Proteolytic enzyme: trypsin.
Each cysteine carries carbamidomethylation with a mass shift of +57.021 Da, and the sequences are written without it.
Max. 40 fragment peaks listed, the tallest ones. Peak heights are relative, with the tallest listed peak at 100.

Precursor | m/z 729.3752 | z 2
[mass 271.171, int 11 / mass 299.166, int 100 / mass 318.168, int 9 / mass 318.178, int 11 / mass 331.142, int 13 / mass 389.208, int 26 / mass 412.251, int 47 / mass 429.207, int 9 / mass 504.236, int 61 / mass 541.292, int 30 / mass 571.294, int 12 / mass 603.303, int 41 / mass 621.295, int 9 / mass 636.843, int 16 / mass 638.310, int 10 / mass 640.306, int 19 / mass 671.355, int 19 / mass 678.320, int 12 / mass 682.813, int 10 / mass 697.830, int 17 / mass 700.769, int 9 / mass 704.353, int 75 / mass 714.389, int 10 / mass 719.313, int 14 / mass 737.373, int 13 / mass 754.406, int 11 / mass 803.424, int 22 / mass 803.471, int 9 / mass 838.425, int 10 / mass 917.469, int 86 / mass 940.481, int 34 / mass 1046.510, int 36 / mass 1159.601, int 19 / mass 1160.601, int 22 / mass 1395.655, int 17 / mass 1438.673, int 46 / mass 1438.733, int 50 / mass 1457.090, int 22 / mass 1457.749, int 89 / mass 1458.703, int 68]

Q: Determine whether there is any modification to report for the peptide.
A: No reportable modification.

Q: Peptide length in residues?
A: The peptide is 14 residues long.

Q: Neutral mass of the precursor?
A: The m/z less the proton mass (1.00728), all multiplied by 2, is 1456.736 Da.

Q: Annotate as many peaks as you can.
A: a3 at 271.171, b3 at 299.166, y3 at 318.178, y4 at 389.208, b4 at 412.251, y5 at 504.236, b5 at 541.292, y11-H2O^2+ at 571.294, y6 at 603.303, y12^2+ at 636.843, b6-NH3 at 638.310, y7 at 704.353, b7-NH3 at 737.373, b7 at 754.406, y8 at 803.424, b8-NH3 at 838.425, y9 at 917.469, y10 at 1046.510, y11 at 1159.601, y11 M+1 at 1160.601, parent at 1457.749

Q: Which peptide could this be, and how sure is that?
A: NALLENVTVDANGK
Certainty: very high

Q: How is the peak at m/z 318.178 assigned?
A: It is y3 at m/z 318.178: the last 3 residues (NGK), charge 1+.